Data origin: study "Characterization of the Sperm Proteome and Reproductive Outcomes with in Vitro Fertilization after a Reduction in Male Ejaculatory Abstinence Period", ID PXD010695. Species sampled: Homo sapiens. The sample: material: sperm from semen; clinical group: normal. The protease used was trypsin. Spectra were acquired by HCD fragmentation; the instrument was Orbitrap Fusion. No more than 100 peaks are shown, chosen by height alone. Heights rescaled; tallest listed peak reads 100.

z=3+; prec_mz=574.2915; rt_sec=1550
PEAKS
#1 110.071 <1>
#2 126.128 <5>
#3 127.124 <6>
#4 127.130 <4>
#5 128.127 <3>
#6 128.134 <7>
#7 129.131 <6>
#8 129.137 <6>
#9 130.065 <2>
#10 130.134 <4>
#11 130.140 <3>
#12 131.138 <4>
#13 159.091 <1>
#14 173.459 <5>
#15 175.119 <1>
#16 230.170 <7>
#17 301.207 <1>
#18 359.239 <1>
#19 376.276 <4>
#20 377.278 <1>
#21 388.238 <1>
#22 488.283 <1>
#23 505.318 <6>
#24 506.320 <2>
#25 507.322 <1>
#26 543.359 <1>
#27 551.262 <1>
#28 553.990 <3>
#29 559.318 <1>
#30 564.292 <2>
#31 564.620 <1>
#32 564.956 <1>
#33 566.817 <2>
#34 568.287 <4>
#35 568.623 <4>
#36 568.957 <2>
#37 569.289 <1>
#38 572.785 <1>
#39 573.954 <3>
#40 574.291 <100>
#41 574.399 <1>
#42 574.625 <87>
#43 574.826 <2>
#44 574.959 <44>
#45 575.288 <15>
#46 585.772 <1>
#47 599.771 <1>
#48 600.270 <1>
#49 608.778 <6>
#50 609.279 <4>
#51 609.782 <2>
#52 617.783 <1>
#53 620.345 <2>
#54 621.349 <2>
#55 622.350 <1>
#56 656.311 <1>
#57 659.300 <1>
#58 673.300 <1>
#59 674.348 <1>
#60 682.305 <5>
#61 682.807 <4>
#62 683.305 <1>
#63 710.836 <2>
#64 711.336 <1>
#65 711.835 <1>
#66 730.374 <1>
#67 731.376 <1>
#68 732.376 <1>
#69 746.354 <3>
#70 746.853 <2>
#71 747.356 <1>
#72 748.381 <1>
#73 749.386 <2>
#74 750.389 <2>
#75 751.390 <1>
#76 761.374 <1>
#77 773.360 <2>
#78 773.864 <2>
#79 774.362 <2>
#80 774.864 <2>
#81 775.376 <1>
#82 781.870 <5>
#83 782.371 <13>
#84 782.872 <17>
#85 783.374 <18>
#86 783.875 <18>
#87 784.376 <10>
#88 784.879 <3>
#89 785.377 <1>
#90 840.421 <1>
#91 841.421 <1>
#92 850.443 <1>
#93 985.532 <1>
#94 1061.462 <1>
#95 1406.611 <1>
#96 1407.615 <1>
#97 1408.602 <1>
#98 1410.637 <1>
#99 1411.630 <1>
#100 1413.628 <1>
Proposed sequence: [TMT6plex]-ASWSSLSMDEK[TMT6plex] and a sodium ion in place of a proton (+21.982 Da), position not fixed by the fragments, 90%
Protein: Cytochrome c oxidase subunit 4 isoform 1, mitochondrial (COX4I1, P13073)
Protein positions: 68-78
Assigned peaks:
y1	376.276
y2	505.318
y4	773.360
y10²⁺	710.836
b1	301.207
b2	388.238
b5	748.381
y2-NH3	488.283
b5-H2O	730.374
precursor-H2O³⁺	568.287
precursor³⁺	574.291
immonium W	159.091
tag ion	230.170
tag reporter	126.128
tag reporter	127.124
tag reporter	127.130
tag reporter	128.127
tag reporter	128.134
tag reporter	129.131
tag reporter	129.137
tag reporter	130.134
tag reporter	130.140
tag reporter	131.138
y1 iso1	377.278
y2 iso1	506.320
y2 iso2	507.322
precursor-H2O³⁺ iso1	568.623
precursor-H2O³⁺ iso2	568.957
precursor-H2O³⁺ iso3	569.289
precursor³⁺ iso1	574.625
precursor³⁺ iso2	574.959
y10²⁺ iso1	711.336
y10²⁺ iso2	711.835
y4 iso1	774.362